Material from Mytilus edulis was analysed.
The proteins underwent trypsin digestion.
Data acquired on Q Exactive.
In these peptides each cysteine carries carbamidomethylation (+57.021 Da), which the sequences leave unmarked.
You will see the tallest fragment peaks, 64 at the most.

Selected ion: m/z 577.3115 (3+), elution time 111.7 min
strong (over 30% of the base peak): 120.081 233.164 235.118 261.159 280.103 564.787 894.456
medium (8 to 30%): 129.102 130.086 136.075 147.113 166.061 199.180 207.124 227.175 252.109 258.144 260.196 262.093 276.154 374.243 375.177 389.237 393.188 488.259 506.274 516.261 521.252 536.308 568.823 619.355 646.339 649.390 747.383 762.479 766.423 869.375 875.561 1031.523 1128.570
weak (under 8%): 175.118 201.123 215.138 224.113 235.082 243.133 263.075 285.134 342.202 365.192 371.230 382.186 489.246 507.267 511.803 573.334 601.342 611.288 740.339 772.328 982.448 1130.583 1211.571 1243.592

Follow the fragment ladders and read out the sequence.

Precursor m/z 577.3115, charge 3+, neutral mass 1728.913 Da.

y ions read from the C-terminal end; the starting point is water plus a proton (19.018):
y1 147.113: +128.095 = K
y2 260.196: +113.083 = L/I
y3 389.237: +129.041 = E
y ion 646.339: +257.102 = a gap that may be A + W, or C(+57.02) + P, or E + Q (this step gives no order)
y ion 747.383: +101.044 = T
y ion 894.456: +147.073 = F
y ion 1031.523: +137.067 = H
y ion 1128.570: +97.047 = P
y ion 1243.592: +115.022 = D
Remainder from the last y ion to MH+: 486.33 = a gap of unknown composition

b series | from N-terminus | start H+ (1.007):
b2 261.159: +260.152 = a gap that may be F + L/I (this step gives no order)
b3 374.243: +113.084 = L/I

Between the cleavages of b 374.243 and y 1243.592, by the precursor mass: 113.09 = L/I

That gives [260.152]LLDPHFT[257.102]ELK; these steps do not settle the rest. Each L may be isoleucine.

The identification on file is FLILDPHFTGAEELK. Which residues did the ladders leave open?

260.152: FL, 260.152 by calculation
257.102: GAE, 257.101 by calculation
The whole peptide comes to 1728.909 Da, against 1728.913 measured.

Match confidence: firm, 99%
Peaks accounted for:
| m/z | ion |
|---|---|
| 147.113 | y1 +K |
| 260.196 | y2 +L |
| 389.237 | y3 +E |
| 646.339 | y6 +GAE |
| 747.383 | y7 +T |
| 894.456 | y8 +F |
| 1031.523 | y9 +H |
| 516.261 | y9^2+ |
| 1128.570 | y10 +P |
| 564.787 | y10^2+ |
| 1243.592 | y11 +D |
| 261.159 | b2 +FL |
| 374.243 | b3 +I |
| 129.102 | y1-H2O |
| 130.086 | y1-NH3 |
| 371.230 | y3-H2O |
| 365.192 | y7-H2O^2+ |
| 233.164 | a2 |
| 199.180 | LI-CO internal |
| 207.124 | PH-CO internal |
| 215.138 | EL-CO internal |
| 227.175 | LI internal |
| 235.118 | PH internal |
| 243.133 | EL internal |
| 285.134 | HF internal |
| 342.202 | ILD internal |
| 382.186 | PHF internal |
| 611.288 | PHFTGA internal |
| 120.081 | F immonium |